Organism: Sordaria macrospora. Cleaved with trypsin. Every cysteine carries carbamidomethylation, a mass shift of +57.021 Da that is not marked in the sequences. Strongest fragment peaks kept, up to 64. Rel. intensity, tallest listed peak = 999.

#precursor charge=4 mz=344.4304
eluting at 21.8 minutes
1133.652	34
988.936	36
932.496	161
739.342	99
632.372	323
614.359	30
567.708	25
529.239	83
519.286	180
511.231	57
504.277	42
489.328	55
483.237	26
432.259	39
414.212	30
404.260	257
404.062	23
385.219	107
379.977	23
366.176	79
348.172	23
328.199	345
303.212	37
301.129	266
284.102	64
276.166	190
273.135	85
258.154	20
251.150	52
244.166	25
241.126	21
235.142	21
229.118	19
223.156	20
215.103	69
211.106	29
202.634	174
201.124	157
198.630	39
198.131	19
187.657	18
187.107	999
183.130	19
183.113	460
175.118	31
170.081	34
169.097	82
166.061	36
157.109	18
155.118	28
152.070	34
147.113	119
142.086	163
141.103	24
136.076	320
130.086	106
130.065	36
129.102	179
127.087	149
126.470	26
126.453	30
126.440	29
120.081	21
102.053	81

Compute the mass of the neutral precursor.
1373.692 Da, the result of (m/z minus 1.00728) times 4.

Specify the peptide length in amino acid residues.
Length: 11 residues.

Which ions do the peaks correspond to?
y1+ = 147.113 | y2+ = 303.212 | y3+ = 404.260 | y3++ = 202.634 | y4+ = 519.286 | y5+ = 632.372 | y6++ = 385.219 | y7+ = 932.496 | b2+ = 215.103 | y1-H2O+ = 129.102 | y1-NH3+ = 130.086 | y5-H2O+ = 614.359 | a2+ = 187.107 | internal-VE-CO = 201.124 | internal-VE-H2O = 211.106 | internal-HL-CO = 223.156 | internal-VE = 229.118 | internal-HL = 251.150 | internal-TR = 258.154 | internal-YH-CO = 273.135 | internal-YH = 301.129 | internal-HLD = 366.176 | internal-YHL = 414.212 | internal-EVYH = 529.239 | imm. Y = 136.076

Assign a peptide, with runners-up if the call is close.
DVEVYHLDTRK - confident